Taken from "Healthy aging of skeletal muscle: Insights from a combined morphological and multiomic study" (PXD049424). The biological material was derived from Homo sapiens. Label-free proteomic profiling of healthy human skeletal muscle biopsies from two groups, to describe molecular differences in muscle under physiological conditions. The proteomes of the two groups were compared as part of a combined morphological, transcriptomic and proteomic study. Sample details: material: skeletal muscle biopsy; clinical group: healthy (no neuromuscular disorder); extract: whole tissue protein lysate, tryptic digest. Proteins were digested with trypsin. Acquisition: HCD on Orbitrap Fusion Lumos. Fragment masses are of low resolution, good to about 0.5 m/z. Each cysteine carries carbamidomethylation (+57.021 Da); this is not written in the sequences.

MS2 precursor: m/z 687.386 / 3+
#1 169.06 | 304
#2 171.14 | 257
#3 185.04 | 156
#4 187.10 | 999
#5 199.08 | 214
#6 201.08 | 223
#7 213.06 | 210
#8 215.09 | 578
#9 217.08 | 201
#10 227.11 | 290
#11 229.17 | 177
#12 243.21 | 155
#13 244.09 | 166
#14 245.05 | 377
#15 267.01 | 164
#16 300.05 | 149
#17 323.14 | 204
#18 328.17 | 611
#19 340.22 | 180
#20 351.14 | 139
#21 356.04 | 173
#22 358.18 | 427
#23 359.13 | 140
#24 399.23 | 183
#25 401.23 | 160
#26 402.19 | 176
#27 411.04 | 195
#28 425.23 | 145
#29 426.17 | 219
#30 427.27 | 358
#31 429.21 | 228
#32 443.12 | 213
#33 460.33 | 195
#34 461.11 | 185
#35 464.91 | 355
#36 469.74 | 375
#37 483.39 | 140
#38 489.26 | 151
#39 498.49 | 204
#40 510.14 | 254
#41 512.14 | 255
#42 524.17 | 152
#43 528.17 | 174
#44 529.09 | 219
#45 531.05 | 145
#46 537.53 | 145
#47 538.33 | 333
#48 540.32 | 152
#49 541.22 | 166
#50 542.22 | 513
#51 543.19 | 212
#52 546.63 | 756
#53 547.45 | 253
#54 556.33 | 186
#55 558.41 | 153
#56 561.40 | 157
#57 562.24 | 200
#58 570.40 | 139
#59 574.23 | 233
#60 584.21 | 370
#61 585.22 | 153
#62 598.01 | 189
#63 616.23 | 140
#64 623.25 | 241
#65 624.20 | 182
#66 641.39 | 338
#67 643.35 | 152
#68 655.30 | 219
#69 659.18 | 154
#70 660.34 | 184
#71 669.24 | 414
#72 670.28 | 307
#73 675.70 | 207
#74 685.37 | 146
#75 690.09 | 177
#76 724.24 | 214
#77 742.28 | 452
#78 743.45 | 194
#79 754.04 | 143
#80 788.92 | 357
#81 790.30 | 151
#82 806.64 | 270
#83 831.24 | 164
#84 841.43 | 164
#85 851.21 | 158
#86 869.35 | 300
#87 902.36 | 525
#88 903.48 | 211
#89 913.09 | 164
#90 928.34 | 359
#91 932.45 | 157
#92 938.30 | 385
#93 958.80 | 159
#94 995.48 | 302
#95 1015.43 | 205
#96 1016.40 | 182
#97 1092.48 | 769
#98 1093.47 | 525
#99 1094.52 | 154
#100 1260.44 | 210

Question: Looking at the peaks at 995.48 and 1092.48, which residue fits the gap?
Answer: Observed difference: 97.00. Matching residue: proline (P). Residue mass: 97.05.

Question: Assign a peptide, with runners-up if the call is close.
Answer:
  TIIVDVLDVPGPVGTPFLAH [secure]

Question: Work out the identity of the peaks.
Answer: a2 at 187.10 | b2 at 215.09 | y2 at 227.11 | y4^2+ at 244.09 | b3 at 328.17 | y3 at 340.22 | a4 at 399.23 | b4 at 427.27 | y9^2+ at 469.74 | b5-H2O or b10-H2O^2+ at 524.17 | b5 at 542.22 | b5 isotope at 543.19 | y11^2+ at 546.63 | y5 at 584.21 | y5 isotope at 585.22 | b6-H2O at 623.25 | b6 at 641.39 | y6 at 685.37 | y7-H2O at 724.24 | y7 at 742.28 | y7 isotope at 743.45 | y8 or a8 at 841.43 | b8 at 869.35 | y9 at 938.30 | y10 at 995.48 | y11 at 1092.48 | y11 isotope at 1093.47

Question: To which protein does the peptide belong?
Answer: Titin (TTN, Q8WZ42), residues 17534 to 17553.

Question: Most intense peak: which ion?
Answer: Identity of m/z 187.10: a2 - the first 2 residues (TI), charge 1+, minus CO.